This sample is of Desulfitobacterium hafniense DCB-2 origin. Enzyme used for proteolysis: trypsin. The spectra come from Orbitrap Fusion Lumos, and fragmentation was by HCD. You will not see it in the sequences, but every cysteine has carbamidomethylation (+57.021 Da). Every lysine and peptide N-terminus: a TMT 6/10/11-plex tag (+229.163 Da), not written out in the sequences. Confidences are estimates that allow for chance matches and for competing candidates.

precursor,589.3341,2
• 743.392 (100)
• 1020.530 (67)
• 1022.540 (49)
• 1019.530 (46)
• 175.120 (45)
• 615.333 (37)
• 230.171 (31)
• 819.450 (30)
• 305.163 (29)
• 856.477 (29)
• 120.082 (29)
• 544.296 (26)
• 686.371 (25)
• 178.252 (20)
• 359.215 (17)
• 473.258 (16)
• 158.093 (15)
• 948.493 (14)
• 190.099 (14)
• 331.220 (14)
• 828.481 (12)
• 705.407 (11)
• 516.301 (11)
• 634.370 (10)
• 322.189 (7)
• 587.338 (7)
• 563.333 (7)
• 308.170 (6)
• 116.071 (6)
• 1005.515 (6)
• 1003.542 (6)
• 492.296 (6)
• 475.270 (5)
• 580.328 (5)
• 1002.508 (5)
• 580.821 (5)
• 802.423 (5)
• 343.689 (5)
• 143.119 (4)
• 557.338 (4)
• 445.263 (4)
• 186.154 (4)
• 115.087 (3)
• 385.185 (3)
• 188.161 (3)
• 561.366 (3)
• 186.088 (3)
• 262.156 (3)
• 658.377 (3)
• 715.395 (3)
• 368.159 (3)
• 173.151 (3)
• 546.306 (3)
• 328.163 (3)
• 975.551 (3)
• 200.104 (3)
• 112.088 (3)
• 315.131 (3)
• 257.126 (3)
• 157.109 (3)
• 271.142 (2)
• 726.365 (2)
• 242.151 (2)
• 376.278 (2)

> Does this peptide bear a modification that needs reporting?
No, none to report.

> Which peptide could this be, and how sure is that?
ENAAAGIFR [firm]

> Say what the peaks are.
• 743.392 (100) b6+
• 1020.530 (67) none
• 1022.540 (49) none
• 1019.530 (46) none
• 175.120 (45) y1+
• 615.333 (37) b4+
• 230.171 (31) cleaved tag
• 819.450 (30) y8+
• 305.163 (29) y2-NH3+
• 856.477 (29) b7+
• 120.082 (29) imm(F)
• 544.296 (26) b3+
• 686.371 (25) b5+
• 178.252 (20) none
• 359.215 (17) b1+
• 473.258 (16) b2+
• 158.093 (15) y1-NH3+
• 948.493 (14) none
• 190.099 (14) none
• 331.220 (14) a1+
• 828.481 (12) a7+
• 705.407 (11) y7+
• 516.301 (11) a3+
• 634.370 (10) y6+
• 322.189 (7) y2+
• 587.338 (7) a4+
• 563.333 (7) y5+
• 308.170 (6) none
• 116.071 (6) none
• 1005.515 (6) none
• 1003.542 (6) b8+
• 492.296 (6) y4+
• 475.270 (5) y4-NH3+
• 580.328 (5) parent-H2O++
• 1002.508 (5) none
• 580.821 (5) parent-NH3++
• 802.423 (5) y8-NH3+
• 343.689 (5) none
• 143.119 (4) none
• 557.338 (4) none
• 445.263 (4) a2+
• 186.154 (4) none
• 115.087 (3) none
• 385.185 (3) none
• 188.161 (3) none
• 561.366 (3) none
• 186.088 (3) internal-NA
• 262.156 (3) none
• 658.377 (3) a5+
• 715.395 (3) a6+
• 368.159 (3) none
• 173.151 (3) none
• 546.306 (3) y5-NH3+
• 328.163 (3) internal-NAAA
• 975.551 (3) a8+
• 200.104 (3) internal-AAG
• 112.088 (3) imm(R-NH3)
• 315.131 (3) none
• 257.126 (3) internal-NAA
• 157.109 (3) y1-H2O+
• 271.142 (2) internal-AAAG
• 726.365 (2) b6-NH3+
• 242.151 (2) internal-AGI
• 376.278 (2) none

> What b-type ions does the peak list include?
b1, b2, b3, b4, b5, b6, b7 and b8.